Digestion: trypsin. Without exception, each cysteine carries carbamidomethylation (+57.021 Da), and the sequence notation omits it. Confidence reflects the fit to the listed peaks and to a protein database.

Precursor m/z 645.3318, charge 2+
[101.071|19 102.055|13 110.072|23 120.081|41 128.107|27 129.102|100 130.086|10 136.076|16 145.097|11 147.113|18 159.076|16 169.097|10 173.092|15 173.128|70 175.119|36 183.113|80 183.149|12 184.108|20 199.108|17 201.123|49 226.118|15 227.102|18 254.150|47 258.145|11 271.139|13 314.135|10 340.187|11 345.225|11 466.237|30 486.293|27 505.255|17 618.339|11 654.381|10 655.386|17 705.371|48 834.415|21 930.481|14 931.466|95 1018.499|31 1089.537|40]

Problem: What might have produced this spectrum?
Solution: {"VTASPQ[+0.9840]SLCGLR": "high, 99%"}

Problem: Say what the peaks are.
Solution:
y8	931.466
b2-H2O	183.113
a2	173.128
b2	201.123
y6	705.371
b3-H2O	254.150
y10	1089.537
y1	175.119
y9	1018.499
y8^2+	466.237
y7	834.415
internal PQ[+0.9840]	227.102
internal PQ[+0.9840]-CO	199.108
y4	505.255
internal AS	159.076
internal TA	173.092
y5	618.339
y3	345.225
internal TA-CO	145.097
internal SPQ[+0.9840]	314.135

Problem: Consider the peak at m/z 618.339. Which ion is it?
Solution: The ion y5 gives the peak at m/z 618.339; it corresponds to the last 5 residues (LCGLR), charge 1+.

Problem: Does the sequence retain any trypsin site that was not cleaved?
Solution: No missed cleavages.